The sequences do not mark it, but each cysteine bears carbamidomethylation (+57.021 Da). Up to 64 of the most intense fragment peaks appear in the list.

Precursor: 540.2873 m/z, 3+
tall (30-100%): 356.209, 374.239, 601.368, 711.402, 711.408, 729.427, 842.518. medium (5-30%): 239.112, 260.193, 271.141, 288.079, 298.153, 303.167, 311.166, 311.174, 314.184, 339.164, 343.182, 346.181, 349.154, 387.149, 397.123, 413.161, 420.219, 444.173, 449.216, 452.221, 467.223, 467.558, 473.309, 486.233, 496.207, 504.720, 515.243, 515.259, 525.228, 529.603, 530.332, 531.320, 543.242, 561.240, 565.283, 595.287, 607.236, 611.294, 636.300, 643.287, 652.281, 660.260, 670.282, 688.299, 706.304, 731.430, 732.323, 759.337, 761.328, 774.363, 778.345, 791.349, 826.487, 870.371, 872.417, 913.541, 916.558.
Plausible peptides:
1) VDDGVGYALQAGVNIK | 99%
Modifications: none | Chemical formula: C71H115N19O24 | Matched intensity: 42% | Backbone bonds with an ion: 10 of 15 | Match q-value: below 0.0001 | Protein match: OmpW family outer membrane cation channel (ompW, A0A0H3C811) | Protein's organism: Caulobacter vibrioides
Fragment matches: y2 260.193 | int(GVN) 271.141 | y3 374.239 | b4 387.149 | y4 473.309 | a6 515.243 | b6-18 525.228 | y5 530.332 | b6 543.242 | y6 601.368 | b7-18 688.299 | b7 706.304 | y7 729.427 | b8-18 759.337 | y8 842.518 | b9-18 872.417 | y9 913.541

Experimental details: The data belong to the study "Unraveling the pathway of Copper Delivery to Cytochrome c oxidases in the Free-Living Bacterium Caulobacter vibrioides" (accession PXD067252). Species sampled: Caulobacter vibrioides NA1000. Sample conditions: strain: NA1000; material: whole cells. For digestion, trypsin was used. The instrument in this experiment was timsTOF Pro.